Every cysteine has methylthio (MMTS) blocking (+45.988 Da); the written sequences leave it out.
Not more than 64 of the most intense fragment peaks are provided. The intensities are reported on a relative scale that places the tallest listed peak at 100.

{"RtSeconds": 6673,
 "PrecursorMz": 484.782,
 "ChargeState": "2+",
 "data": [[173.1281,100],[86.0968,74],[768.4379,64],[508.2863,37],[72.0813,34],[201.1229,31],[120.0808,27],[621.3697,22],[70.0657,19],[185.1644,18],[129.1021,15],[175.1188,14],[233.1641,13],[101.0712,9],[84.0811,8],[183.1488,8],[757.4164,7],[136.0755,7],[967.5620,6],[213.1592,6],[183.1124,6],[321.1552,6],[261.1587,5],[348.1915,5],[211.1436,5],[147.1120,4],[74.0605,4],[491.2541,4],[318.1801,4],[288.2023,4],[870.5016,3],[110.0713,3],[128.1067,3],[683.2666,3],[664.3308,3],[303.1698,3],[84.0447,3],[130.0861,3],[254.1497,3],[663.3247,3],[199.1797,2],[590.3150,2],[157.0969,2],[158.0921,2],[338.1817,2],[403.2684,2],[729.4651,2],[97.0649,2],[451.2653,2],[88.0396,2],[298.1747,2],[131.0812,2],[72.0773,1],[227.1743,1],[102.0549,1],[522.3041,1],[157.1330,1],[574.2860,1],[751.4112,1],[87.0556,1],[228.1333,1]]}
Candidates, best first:
1. TVFLGIYR, 99%
Mods: none; Elemental formula: C47H73N11O11; Matched intensity: 73%; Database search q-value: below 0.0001; Protein's organism: Saccharomyces cerevisiae; Neutral mass: 967.549 Da
Peak identities: 72.0813 (imm V), 74.0605 (a1), 86.0968 (imm L/I), 120.0808 (imm F), 136.0755 (imm Y), 158.0921 (y1-NH3), 173.1281 (a2), 175.1188 (y1), 183.1124 (b2-H2O), 201.1229 (b2), 233.1641 (internal-FL-CO), 261.1587 (internal-FL), 318.1801 (internal-FLG), 321.1552 (y2-NH3), 338.1817 (y2), 348.1915 (b3), 451.2653 (y3), 508.2863 (y4), 621.3697 (y5), 751.4112 (y6-NH3), 768.4379 (y6)

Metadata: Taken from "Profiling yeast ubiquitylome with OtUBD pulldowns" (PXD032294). In terms of species, the sample is from Saccharomyces cerevisiae. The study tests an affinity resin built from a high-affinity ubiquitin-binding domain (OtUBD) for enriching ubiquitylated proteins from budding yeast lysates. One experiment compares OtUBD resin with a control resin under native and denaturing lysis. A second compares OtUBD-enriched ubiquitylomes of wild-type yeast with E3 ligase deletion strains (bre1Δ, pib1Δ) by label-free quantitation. The sample: material: whole cell lysate, affinity pulldown eluate; medium: YPD; time: mid-exponential phase. Enzymatic digestion was performed using trypsin. Data were collected on Q Exactive.